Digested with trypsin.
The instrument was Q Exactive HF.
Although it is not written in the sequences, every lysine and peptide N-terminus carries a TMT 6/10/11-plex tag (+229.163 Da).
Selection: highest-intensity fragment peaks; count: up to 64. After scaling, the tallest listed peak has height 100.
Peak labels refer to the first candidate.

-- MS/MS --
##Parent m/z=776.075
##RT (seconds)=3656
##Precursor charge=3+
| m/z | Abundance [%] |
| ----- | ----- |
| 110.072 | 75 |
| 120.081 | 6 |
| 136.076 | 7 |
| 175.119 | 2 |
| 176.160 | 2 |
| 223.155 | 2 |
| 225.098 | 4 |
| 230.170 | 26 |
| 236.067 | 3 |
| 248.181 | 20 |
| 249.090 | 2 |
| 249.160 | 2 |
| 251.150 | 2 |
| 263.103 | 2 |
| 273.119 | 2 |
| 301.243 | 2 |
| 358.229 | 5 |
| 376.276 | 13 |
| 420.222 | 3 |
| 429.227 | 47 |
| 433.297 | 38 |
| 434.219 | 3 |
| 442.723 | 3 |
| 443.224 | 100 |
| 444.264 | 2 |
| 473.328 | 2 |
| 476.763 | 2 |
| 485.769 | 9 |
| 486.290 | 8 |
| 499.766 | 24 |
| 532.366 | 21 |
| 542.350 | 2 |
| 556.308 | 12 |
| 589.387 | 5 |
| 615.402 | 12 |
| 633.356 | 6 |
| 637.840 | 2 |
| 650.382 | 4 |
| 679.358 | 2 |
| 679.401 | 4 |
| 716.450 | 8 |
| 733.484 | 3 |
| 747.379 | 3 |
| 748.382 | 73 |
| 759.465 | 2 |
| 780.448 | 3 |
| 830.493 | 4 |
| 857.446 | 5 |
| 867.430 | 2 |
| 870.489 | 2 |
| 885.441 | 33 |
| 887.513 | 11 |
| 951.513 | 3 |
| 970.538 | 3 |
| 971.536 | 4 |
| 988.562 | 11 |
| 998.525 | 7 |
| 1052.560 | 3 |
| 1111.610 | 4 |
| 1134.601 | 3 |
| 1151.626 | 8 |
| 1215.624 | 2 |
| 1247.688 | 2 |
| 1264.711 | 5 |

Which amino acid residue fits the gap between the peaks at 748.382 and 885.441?
The gap is 137.059, which matches histidine (H), residue mass 137.059.

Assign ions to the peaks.
Imm-H (110.072) | Imm-F (120.081) | Imm-Y (136.076) | int. HI-CO (223.155) | whole tag (230.170) | int. TM[Oxidation] (249.090) | int. HI (251.150) | int. FD (263.103) | int. TGN (273.119) | b1 (358.229) | y1 (376.276) | y2 (433.297) | b5-H2O++ (434.219) | b5++ (443.224) | b2 (486.290) | b6++ (499.766) | y3 (532.366) | b7++ (556.308) | y4-CH4SO (615.402) | b3 (633.356) | b8++ (637.840) | b9-H2O++ (679.358) | y4 (679.401) | y5-CH4SO (716.450) | b4 (748.382) | y5 (780.448) | y6-CH4SO (830.493) | a5 (857.446) | b5-H2O (867.430) | b5 (885.441) | y7-CH4SO (887.513) | y7 (951.513) | y8-CH4SO (988.562) | b6 (998.525) | y8 (1052.560) | b7 (1111.610) | y9-CH4SO (1151.626) | y9 (1215.624) | y10-CH4SO (1264.711)

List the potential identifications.
QQFDHILYTGNTM[Oxidation]VGK
Confidence: 0.99

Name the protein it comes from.
Aldehyde dehydrogenase (ALDH3A2, A0A3Q2HBG5), residues 176 to 191; the same sequence is also encoded elsewhere (other genes: 1).